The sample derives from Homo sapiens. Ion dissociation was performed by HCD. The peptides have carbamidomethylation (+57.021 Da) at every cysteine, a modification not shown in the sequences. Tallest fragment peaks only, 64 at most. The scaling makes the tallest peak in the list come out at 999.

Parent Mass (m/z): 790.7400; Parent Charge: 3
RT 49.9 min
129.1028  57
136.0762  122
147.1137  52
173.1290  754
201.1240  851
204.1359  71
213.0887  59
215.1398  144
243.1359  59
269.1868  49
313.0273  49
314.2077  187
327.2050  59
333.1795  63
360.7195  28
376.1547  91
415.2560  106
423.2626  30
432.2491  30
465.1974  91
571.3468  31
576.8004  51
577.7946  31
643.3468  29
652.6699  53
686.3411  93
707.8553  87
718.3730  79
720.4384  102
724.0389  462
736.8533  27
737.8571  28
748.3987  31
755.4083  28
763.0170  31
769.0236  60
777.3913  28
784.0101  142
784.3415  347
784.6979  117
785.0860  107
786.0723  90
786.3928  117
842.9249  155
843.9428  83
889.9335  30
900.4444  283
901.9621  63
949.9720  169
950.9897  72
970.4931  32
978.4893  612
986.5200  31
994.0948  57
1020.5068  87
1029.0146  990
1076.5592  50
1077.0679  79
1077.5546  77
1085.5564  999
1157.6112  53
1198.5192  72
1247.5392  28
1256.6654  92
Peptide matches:
1. TVITGVDIVMNHHLQETSFTK [90%]
Formula: C104H168N28O33S
Precursor error: -2.8 ppm
Share of listed intensity explained: 69%
Cleavages seen: 9 of 20
Organism: Homo sapiens
Neutral mass: 2369.198 Da
Labelled peaks:
y1-H2O+	129.1028
y1+	147.1137
a2+	173.1290
b2+	201.1240
int. IT	215.1398
b3+	314.2077
b4+	415.2560
int. ETSF	465.1974
b6+	571.3468
y18+++	686.3411
y19+++	724.0389
y12++	736.8533
y13++	786.3928
y14++	842.9249
y15++	900.4444
y16++	949.9720
y17++	978.4893
y18-NH3++	1020.5068
y18++	1029.0146
y19-H2O++	1076.5592
y19-H2O++ isotope	1077.0679
y19++	1085.5564